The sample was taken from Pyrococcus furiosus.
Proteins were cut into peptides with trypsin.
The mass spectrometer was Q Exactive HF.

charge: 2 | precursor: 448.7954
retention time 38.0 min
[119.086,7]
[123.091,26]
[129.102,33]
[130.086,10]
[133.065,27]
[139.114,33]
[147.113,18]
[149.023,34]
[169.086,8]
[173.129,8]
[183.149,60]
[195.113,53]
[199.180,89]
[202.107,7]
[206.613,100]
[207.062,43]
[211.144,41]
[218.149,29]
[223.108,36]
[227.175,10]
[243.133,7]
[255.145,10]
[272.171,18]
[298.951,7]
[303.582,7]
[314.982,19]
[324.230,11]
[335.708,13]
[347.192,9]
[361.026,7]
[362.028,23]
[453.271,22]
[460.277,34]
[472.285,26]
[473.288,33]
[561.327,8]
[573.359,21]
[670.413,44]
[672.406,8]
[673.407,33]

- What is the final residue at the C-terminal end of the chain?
  Lysine, i.e. K.

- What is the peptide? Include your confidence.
  LIPILEAK 0.99

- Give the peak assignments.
  * 129.102 = y(1)-H2O
* 130.086 = y(1)-NH3
* 147.113 = y(1)
* 199.180 = a(2)
* 218.149 = y(2)
* 227.175 = b(2)
* 324.230 = b(3)
* 335.708 = y(6)++
* 347.192 = y(3)
* 453.271 = internal PILE
* 460.277 = y(4)
* 573.359 = y(5)
* 670.413 = y(6)

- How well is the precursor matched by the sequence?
  Calc. m/z 448.7944, error +2.2 ppm.

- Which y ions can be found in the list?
  y1, y2, y3, y4, y5 and y6.

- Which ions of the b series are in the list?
  b2 and b3.